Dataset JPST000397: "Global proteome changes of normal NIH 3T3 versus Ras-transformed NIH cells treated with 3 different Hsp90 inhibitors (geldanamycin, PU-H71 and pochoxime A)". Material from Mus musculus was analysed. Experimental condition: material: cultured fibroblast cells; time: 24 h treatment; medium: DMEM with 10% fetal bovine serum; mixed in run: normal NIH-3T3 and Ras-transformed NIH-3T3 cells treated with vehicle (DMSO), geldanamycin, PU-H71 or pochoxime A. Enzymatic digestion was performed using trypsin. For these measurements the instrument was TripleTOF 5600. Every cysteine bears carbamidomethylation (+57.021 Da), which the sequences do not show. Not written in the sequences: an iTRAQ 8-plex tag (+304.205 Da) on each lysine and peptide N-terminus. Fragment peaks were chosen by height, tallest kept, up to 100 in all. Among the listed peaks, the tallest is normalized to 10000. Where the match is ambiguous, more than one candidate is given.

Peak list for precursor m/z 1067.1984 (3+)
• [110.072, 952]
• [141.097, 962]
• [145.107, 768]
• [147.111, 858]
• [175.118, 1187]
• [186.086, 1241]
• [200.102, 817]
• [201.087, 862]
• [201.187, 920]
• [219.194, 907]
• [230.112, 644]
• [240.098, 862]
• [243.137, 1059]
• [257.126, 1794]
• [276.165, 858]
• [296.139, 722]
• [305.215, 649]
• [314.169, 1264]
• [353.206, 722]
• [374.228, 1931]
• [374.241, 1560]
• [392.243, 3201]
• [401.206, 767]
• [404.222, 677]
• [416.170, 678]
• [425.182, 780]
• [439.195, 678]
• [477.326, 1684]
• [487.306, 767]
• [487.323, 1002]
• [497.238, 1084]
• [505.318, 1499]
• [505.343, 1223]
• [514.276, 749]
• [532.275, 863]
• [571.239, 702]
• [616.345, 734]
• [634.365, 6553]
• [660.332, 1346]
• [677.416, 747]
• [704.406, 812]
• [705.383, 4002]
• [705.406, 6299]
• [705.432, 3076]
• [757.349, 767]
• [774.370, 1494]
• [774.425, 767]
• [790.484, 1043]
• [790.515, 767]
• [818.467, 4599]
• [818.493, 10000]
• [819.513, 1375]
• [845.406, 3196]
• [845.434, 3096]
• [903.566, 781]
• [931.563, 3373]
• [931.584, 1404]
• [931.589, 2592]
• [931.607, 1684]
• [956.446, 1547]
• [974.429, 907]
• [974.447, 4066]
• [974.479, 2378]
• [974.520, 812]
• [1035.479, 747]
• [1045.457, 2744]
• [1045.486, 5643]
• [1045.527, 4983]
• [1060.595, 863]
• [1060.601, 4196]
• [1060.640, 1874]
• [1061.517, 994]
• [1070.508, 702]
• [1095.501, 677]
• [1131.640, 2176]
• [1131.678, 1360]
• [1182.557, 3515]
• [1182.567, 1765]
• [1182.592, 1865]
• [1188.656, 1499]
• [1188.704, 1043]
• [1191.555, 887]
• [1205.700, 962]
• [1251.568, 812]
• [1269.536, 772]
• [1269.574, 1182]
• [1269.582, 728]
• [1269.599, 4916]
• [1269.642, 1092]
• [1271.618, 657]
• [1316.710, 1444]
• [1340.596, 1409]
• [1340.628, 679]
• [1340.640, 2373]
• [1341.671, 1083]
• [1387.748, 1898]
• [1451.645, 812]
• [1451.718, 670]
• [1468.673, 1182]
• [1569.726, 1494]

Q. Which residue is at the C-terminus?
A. R = arginine.

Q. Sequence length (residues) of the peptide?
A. Residues: 27.

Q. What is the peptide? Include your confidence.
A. SIEALLEAGQAQDTQASHAEANQQQTR - 99%

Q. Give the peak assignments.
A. 110.072 Imm-H, 175.118 y1, 186.086 int GQ, 200.102 int QA, 201.087 int EA, 230.112 int TQ, 276.165 y2, 314.169 int IEA, 392.243 b1, 404.222 y3, 477.326 a2, 487.323 b2-H2O, 505.318 b2, 514.276 y4-H2O, 532.275 y4, 616.345 b3-H2O, 634.365 b3, 660.332 y5, 705.406 b4, 757.349 y6-NH3, 774.370 y6, 818.493 b5, 845.434 y7, 931.584 b6, 956.446 y8-H2O, 974.479 y8, 1045.486 y9, 1060.601 b7, 1061.517 prec-NH3+++, 1070.508 y20++, 1131.640 b8, 1182.557 y10, 1188.656 b9, 1191.555 y22++, 1251.568 y11-H2O, 1269.599 y11, 1316.710 b10, 1340.628 y12, 1387.748 b11, 1451.645 y13-NH3, 1468.673 y13, 1569.726 y14

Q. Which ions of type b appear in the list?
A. b1, b2, b3, b4, b5, b6, b7, b8, b9, b10 and b11.